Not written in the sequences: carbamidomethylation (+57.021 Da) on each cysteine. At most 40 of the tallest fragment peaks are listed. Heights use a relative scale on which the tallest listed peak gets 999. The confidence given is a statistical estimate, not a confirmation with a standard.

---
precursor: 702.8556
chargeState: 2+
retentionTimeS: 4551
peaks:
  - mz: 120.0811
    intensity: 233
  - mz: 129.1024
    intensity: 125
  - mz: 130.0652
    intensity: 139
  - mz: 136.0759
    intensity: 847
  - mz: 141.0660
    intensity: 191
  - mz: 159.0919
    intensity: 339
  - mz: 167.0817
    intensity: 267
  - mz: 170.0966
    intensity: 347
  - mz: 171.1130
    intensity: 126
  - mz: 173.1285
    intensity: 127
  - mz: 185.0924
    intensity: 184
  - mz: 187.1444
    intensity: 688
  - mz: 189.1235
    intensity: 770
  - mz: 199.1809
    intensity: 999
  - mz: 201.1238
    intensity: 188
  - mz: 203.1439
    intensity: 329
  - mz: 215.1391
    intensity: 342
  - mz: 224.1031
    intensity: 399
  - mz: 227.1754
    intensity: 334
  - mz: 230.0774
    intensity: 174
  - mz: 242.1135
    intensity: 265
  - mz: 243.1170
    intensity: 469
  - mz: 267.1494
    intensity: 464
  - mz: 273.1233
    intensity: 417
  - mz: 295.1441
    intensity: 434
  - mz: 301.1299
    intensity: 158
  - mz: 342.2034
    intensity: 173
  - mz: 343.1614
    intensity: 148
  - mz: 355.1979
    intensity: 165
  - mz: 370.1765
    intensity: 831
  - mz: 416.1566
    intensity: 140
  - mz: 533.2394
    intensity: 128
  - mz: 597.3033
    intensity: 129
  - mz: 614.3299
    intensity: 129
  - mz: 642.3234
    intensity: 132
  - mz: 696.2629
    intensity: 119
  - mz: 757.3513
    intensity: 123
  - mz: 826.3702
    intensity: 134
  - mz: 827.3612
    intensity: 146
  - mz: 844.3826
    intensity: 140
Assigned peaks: 189.12 y2 +LG | 227.18 b2 +LL | 342.20 b3 +D | 642.32 b5 +NW | 757.35 b6 +D | 844.38 b7 +S | 171.11 y2-H2O | 826.37 b7-H2O | 827.36 b7-NH3 | 199.18 a2 | 614.33 a5 | 343.16 internal-LDN | 416.16 internal-DNW | 159.09 W immonium
Peptide candidates:
  LLDNWDSLGTTLG 99%
Mods: none
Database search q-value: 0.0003
Protein: Apolipoprotein A-I (APOA1, A0A9L0RR06)
Location: 69-81
Species: Equus caballus
Order not fixed by the main ion series: N4-W5, L8-T11, L12-G13

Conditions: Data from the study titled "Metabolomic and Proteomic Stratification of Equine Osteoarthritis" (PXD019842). Sample organism: Equus caballus. The sample: material: synovial fluid; extract: ProteoMiner depleted. Enzyme: trypsin. Data acquired on Q Exactive.